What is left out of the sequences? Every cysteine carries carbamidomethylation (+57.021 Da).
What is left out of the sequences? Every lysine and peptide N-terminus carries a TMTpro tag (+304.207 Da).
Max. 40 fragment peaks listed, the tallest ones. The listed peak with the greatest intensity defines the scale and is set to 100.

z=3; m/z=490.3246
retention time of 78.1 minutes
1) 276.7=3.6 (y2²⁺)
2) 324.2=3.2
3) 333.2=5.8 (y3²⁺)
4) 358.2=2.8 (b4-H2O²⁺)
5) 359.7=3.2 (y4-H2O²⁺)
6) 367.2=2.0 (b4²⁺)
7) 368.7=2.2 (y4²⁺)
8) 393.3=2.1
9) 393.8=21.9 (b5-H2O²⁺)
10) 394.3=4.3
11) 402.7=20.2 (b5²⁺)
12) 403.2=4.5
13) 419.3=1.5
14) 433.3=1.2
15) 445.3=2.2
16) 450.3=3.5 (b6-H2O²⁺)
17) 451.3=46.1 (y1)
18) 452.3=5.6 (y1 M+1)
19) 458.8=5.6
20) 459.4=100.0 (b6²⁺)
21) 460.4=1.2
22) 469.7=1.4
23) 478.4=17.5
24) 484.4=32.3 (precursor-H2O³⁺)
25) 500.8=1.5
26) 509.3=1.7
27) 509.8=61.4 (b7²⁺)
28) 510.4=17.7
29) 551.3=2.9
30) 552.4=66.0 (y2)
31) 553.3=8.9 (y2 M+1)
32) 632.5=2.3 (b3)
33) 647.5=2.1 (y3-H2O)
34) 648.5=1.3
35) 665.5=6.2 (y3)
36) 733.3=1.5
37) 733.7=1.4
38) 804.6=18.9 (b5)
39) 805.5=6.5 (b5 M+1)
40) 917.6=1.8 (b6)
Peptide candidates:
1) LTLTAITK [firm, 99%]
Mods: only the fixed ones
Elemental formula: C55[13C]14H123N11[15N]4O18
Calculated monoisotopic mass: 1467.9522 Da
Intensity explained: 85%
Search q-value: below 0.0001
Protein match: Transamidase GatB domain protein (KY5_4329, A0A291QCX2)
Position in protein: 29-36
Protein's organism: Streptomyces formicae
Precursor neutral mass: 1467.952 Da

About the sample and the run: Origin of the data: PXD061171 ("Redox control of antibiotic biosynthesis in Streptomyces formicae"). The sample derives from Streptomyces formicae. Sample conditions: material: whole-cell biomass; medium: SFM agar; time: 5 days growth. The digestion used trypsin. Instrument used: Orbitrap Eclipse. Fragmentation used: CID. Fragment m/z values are accurate only to about 0.5.